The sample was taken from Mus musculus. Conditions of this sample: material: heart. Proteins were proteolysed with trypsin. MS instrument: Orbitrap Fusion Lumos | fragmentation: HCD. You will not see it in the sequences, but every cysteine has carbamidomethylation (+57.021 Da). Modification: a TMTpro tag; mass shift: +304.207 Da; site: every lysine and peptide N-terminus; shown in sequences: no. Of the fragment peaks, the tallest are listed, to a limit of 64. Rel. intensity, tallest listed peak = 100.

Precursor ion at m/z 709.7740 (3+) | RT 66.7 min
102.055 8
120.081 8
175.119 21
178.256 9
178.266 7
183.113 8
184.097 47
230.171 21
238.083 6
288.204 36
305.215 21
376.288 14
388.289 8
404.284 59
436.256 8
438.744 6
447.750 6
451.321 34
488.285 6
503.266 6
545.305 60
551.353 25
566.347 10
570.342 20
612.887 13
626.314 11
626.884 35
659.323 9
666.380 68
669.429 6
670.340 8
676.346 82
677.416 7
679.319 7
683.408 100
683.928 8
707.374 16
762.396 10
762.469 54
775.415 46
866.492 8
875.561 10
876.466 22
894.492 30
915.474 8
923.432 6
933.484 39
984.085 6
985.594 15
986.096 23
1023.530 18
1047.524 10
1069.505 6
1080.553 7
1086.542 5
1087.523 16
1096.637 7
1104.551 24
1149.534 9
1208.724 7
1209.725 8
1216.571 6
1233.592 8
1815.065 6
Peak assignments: 305.215 (intact tag), 436.256 (b1), 451.321 (y1), 566.347 (y2), 570.342 (b5 2+), 626.884 (b6 2+), 707.374 (b4), 762.469 (y4), 875.561 (y5)
Putative peptide: MGVDKIIPVDK (confidence 0.99)
Mass error: +2.2 ppm; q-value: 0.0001; Source protein: Microtubule-associated protein RP/EB family member 1 (Mapre1, Q61166); Species: Mus musculus; Measured neutral mass: 2126.300 Da; Stretches of unproven order: G2-D4, P8-V9